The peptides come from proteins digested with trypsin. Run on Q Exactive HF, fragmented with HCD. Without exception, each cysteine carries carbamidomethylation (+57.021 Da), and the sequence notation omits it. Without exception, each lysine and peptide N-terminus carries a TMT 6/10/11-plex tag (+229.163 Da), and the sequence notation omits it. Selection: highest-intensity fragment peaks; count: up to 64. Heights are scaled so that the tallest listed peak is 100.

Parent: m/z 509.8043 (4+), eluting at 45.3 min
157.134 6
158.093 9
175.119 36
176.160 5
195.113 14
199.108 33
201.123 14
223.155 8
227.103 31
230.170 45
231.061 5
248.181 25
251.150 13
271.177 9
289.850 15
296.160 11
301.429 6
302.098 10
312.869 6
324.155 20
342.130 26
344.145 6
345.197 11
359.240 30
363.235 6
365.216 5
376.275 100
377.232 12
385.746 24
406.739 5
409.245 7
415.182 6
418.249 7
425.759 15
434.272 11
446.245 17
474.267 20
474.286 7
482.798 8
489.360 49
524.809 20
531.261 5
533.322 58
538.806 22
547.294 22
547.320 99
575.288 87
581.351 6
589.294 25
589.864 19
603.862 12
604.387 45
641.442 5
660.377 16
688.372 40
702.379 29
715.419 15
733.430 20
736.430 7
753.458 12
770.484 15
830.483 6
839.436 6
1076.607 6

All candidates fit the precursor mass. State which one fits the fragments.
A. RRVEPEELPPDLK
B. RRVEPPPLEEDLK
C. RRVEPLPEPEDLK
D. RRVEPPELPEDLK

Option D: RRVEPPELPEDLK.

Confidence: 99%
Annotation: 376.28 is y1 | 547.32 is b7^2 | 489.36 is y2 | 604.39 is y3 | 230.17 is cleaved tag | 342.13 is int(PED) | 385.75 is b4^2 | 538.81 is b7-NH3^2 | 733.43 is y4 | 324.16 is int(EPP) | 289.85 is b5^3 | 770.48 is b4 | 425.76 is b5-NH3^2 | 715.42 is y4-H2O | 603.86 is b8^2 | 753.46 is b4-NH3 | 377.23 is b4-NH3^2 | 434.27 is b5^2 | 482.80 is b6^2 | 474.29 is b6-NH3^2 | 830.48 is y5 | 1076.61 is b7-NH3 | 406.74 is y5-H2O^2 | 365.22 is b7^3 | 641.44 is b3